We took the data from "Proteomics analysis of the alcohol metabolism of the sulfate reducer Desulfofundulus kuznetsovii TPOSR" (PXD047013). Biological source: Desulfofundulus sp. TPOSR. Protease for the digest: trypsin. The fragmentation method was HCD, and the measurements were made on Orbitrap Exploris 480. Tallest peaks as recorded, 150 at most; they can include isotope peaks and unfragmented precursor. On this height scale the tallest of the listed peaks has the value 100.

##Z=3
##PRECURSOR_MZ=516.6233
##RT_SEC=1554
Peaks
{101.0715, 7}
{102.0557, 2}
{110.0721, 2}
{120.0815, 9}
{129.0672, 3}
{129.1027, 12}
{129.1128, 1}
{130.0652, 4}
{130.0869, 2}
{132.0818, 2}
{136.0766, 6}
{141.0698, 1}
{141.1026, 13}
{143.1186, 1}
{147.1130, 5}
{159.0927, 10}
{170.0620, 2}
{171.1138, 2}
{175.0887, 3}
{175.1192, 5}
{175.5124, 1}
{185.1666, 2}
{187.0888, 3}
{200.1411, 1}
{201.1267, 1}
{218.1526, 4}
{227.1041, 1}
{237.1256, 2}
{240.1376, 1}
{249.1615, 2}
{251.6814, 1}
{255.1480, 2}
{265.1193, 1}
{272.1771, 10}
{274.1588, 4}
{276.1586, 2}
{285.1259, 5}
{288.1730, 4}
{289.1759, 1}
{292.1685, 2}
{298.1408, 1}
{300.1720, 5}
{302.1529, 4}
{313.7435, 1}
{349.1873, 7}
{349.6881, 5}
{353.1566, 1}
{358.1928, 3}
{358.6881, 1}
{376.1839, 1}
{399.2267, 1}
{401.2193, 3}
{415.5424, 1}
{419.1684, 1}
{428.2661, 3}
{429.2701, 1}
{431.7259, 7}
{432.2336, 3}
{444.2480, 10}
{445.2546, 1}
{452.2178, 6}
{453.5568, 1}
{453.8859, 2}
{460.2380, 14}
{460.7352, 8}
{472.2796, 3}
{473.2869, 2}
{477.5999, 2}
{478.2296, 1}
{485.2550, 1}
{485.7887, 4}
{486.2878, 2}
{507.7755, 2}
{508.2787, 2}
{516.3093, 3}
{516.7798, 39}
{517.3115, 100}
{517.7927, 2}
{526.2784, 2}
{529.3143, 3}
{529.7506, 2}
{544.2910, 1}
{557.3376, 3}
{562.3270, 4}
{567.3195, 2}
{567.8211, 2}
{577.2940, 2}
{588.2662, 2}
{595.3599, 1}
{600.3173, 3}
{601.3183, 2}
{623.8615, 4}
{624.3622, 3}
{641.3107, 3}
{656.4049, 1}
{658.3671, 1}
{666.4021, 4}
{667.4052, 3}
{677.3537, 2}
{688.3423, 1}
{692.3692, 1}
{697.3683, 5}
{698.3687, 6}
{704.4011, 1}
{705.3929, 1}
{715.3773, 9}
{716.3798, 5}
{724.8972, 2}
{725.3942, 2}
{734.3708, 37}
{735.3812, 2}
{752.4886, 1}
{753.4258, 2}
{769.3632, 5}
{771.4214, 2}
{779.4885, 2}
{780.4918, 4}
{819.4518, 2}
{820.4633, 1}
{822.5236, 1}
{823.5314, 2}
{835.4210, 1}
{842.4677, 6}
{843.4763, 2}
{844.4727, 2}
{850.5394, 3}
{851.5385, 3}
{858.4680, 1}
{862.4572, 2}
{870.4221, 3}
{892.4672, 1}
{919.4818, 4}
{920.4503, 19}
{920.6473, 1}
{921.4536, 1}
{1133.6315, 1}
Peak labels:
147.1130 → y1
218.1526 → y2
444.2480 → y4
557.3376 → y5
656.4049 → y6
842.4677 → y8
485.7887 → y9++
1133.6315 → y10
567.3195 → y10++
623.8615 → y11++
724.8972 → y12++
302.1529 → b2
892.4672 → b7
129.1027 → y1-H2O
130.0869 → y1-NH3
200.1411 → y2-H2O
201.1267 → y2-NH3
544.2910 → b9-NH3++
692.3692 → b12-H2O++
274.1588 → a2
102.0557 → imm. E
136.0766 → imm. Y
159.0927 → imm. W
445.2546 → y4 isotope
486.2878 → y9++ isotope
567.8211 → y10++ isotope
624.3622 → y11++ isotope
725.3942 → y12++ isotope
843.4763 → y8 isotope
844.4727 → y8 2nd isotope
Best hit: VW(+15.99)IYKGEVLPEAK
P(correct): 0.90
Other candidates: n/a
Molecular formula: C74H114N16O20
Calculated mass: 1546.8395 Da
Error: +5.5 ppm
Matched intensity: 17%
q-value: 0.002
From protein: Small ribosomal subunit protein uS3 (rpsC, A0A1M6G884)
Residues: 200-212
Precursor neutral mass: 1546.848 Da
Stretches of unproven order: G6-E7, P10-E11